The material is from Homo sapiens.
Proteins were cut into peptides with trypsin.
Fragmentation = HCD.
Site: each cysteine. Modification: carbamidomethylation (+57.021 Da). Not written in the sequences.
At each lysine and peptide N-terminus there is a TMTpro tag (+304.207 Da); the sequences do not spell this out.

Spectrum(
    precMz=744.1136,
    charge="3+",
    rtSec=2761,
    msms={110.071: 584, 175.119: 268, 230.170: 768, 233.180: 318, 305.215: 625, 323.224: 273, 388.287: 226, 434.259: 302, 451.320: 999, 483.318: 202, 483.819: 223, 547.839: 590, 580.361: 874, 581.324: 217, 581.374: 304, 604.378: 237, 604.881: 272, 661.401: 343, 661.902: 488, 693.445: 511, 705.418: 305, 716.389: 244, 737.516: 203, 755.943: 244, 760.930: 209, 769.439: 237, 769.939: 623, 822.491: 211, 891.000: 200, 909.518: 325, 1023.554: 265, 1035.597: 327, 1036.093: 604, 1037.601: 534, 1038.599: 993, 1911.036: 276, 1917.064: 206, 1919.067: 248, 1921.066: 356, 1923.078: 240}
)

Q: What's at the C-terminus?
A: K (lysine).

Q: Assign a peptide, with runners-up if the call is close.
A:
1) KVEELNSEIEK - 0.90

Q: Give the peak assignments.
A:
305.215  cleaved tag
451.320  y1
483.318  b3++
483.819  b3++ 13C
547.839  b4++
580.361  y2
604.378  b5++
604.881  b5++ 13C
661.401  b6++
661.902  b6++ 13C
693.445  y3
737.516  b1
760.930  b8-NH3++
769.439  b8++
822.491  y4
909.518  y5
1023.554  y6

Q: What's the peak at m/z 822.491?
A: That's y4 at m/z 822.491, in other words the last 4 residues (EIEK), charge 1+.

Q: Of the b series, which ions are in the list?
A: b1, b3, b4, b5, b6 and b8.

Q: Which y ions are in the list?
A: y1, y2, y3, y4, y5 and y6.